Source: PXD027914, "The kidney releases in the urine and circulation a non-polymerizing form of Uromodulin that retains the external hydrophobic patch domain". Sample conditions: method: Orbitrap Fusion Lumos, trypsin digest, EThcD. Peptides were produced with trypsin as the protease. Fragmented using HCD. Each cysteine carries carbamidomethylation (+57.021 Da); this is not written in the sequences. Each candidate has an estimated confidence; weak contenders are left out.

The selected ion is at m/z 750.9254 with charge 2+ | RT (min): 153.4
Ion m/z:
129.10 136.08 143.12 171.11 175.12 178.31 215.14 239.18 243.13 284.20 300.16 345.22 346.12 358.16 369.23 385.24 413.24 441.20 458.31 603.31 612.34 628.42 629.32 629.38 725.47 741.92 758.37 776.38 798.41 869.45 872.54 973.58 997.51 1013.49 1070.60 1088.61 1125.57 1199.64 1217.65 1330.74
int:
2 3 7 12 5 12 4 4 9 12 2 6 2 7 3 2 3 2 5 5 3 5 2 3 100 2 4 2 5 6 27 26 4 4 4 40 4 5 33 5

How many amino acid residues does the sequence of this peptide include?
Peptide length = 14 residues.

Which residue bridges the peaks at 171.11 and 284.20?
A difference of 113.09 is observed; it matches leucine or isoleucine (L/I), residue mass 113.08.

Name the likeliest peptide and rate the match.
GLLEDTFPGLLGLR, probability 0.99

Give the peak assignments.
725.47: y7, 1088.61: y10, 1217.65: y11, 872.54: y8, 973.58: y9, 284.20: b3, 171.11: b2, 243.13: int LE, 358.16: int LED, 143.12: a2, 345.22: y3, 175.12: y1, 628.42: y6, 1199.64: y11-18, 458.31: y4, 1330.74: y12, 1070.60: y10-18, 758.37: b7-18, 215.14: int LE-28, 413.24: b4, 385.24: a4, 776.38: b7, 629.32: b6, 741.92: p-18^2, 346.12: int EDT

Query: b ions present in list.
b2, b3, b4, b6 and b7.

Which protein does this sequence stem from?
Insulin-like growth factor-binding protein complex acid labile subunit (IGFALS, P35858), residues 280 to 293.